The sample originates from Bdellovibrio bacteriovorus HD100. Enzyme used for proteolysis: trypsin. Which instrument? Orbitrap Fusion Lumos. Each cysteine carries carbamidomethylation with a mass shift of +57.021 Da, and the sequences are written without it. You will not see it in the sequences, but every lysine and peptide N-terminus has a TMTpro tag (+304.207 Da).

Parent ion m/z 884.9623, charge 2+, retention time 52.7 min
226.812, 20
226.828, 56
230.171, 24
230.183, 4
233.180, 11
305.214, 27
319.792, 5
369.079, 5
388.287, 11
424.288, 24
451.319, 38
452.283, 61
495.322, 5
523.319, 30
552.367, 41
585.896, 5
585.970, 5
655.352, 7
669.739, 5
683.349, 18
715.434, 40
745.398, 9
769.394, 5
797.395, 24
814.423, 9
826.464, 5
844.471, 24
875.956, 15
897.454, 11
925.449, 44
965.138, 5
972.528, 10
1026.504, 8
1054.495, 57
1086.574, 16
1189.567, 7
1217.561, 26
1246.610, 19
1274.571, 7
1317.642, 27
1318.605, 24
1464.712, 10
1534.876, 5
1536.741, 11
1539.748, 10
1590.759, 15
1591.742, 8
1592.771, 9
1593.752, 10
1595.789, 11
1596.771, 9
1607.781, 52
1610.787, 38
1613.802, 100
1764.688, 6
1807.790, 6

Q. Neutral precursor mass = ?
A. The expression (m/z − 1.00728) × 2 evaluates to 1767.910 Da.

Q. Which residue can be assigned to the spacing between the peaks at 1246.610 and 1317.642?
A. Difference 71.032, in line with alanine (A) (residue mass 71.037).

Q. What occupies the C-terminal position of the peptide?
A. Lysine, symbol K.

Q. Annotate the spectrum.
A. 305.214 is cleaved tag, 424.288 is a1, 451.319 is y1, 452.283 is b1, 495.322 is a2, 523.319 is b2, 552.367 is y2, 655.352 is a3, 683.349 is b3, 715.434 is y3, 769.394 is a4, 797.395 is b4, 826.464 is y4-18, 844.471 is y4, 875.956 is precursor-18^2, 897.454 is a5, 925.449 is b5, 972.528 is y5, 1026.504 is a6, 1054.495 is b6, 1086.574 is y6, 1189.567 is a7, 1217.561 is b7, 1246.610 is y7, 1317.642 is y8, 1318.605 is b8

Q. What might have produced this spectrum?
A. FACNQEYTK
Confidence: 99%

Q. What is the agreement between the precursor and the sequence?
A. Error in ppm: -0.6 (calculated m/z 884.9628).

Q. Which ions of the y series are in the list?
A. y1, y2, y3, y4, y5, y6, y7 and y8.